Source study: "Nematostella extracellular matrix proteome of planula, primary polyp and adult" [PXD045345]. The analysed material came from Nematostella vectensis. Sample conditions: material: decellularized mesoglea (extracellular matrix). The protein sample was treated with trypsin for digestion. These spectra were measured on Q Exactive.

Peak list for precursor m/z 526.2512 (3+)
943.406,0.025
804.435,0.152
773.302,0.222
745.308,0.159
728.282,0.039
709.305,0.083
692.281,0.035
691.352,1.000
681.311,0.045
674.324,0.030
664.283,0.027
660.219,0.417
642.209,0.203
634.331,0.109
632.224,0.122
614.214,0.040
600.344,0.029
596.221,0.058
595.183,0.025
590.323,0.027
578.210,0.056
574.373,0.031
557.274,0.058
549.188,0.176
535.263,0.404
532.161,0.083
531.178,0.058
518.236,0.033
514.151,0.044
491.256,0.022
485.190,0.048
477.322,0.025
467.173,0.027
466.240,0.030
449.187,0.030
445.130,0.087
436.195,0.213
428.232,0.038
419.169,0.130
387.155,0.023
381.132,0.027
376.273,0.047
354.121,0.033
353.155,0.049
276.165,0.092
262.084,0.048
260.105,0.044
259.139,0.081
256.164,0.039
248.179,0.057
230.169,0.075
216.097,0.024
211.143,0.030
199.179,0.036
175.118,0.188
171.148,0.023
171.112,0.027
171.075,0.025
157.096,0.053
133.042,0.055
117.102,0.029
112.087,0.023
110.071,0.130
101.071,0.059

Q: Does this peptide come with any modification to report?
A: Affirmative: oxidation on M1, carbamidomethylation on C2 and carbamidomethylation on C11.

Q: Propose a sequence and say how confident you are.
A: M[Oxidation]C[Carbamidomethyl]HSQLIGVVC[Carbamidomethyl]TR 90% or MC[Carbamidomethyl]H[Oxidation]SQLIGVVC[Carbamidomethyl]TR 10%
The doubt is over which residue is modified.

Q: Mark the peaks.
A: 101.071 imm(Q), 110.071 imm(H), 112.087 imm(R-17), 133.042 imm(C(cam)), 157.096 int. GV, 171.112 int. IG, 175.118 y1, 216.097 int. SQ, 256.164 int. GVV, 259.139 y2-17, 260.105 int. VC[Carbamidomethyl], 262.084 int. C[Carbamidomethyl]T, 276.165 y2, 353.155 int. HSQ, 381.132 b3-64, 387.155 b6^2, 419.169 y3-17, 436.195 y3, 445.130 b3, 466.240 int. HSQL, 514.151 b4-18, 518.236 y4-17, 532.161 b4, 535.263 y4, 596.221 b5-64, 632.224 a5, 634.331 y5, 642.209 b5-18, 660.219 b5, 674.324 y6-17, 691.352 y6, 709.305 b6-64, 745.308 a6, 773.302 b6, 804.435 y7, 943.406 b8

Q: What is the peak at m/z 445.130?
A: The signal at m/z 445.130 is annotated b3: the first 3 residues (MCH), charge 1+.